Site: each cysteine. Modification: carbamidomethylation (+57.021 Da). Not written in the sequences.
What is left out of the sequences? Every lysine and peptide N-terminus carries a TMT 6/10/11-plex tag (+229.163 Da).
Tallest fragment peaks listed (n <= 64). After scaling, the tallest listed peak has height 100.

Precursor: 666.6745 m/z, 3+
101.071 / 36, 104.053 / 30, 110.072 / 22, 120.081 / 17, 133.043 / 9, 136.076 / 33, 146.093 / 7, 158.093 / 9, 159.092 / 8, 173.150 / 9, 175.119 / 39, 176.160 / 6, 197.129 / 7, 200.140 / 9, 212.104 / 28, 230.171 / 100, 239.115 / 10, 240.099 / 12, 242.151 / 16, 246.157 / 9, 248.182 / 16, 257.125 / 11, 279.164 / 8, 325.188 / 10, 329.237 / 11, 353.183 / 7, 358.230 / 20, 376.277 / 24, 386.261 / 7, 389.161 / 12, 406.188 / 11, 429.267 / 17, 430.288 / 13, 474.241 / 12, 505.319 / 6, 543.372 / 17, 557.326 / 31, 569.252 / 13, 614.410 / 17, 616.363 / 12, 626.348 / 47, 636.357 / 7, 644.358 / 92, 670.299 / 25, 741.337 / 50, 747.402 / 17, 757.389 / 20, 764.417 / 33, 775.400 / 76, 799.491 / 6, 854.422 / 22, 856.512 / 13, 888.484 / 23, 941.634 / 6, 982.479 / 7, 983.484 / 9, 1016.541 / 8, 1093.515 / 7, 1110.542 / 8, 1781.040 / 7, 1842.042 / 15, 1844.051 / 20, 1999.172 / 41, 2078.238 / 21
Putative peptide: QAQSMIQQLATYCAR
Reliability: near certain, 99%
Modified residues: only the fixed ones
Elemental formula: C81[13C]4H141N24[15N]O26S2
Mass error: -0.4 ppm
Explained intensity: 64%
Bonds covered: 14 of 14
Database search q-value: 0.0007
Protein match: Probable ATP-dependent RNA helicase DDX56 (DDX56, Q9NY93)
Position in protein: 97-111
Ions assigned:
* 101.07 = imm Q
* 104.05 = imm M
* 133.04 = imm C(cam)
* 136.08 = imm Y
* 158.09 = y1-NH3
* 175.12 = y1
* 230.17 = cleaved tag
* 242.15 = IQ internal
* 246.16 = y2
* 257.13 = QQ internal
* 358.23 = b1
* 389.16 = y3-NH3
* 406.19 = y3
* 429.27 = b2
* 557.33 = b3
* 569.25 = y4
* 616.36 = a4
* 626.35 = b4-H2O
* 644.36 = b4
* 670.30 = y5
* 741.34 = y6
* 747.40 = a5
* 757.39 = b5-H2O
* 775.40 = b5
* 854.42 = y7
* 888.48 = b6
* 982.48 = y8
* 1016.54 = b7
* 1093.52 = y9-NH3
* 1110.54 = y9

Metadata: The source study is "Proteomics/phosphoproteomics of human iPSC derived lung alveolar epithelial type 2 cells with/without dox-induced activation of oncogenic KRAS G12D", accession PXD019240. Organism: Homo sapiens. Sample details: strain: iPSC line with NKX2-1 GFP and SFTPC tdTomato reporters; material: iPSC-derived alveolar epithelial type 2 cells; genotype: doxycycline-inducible KRAS G12D in AAVS1; extract: whole proteome; tmt mix: doxycycline vs vehicle. Digestion was done with trypsin. MS/MS acquired on Q Exactive HF-X. Where isotope peaks gave a fragment's charge, it was converted to its singly charged m/z.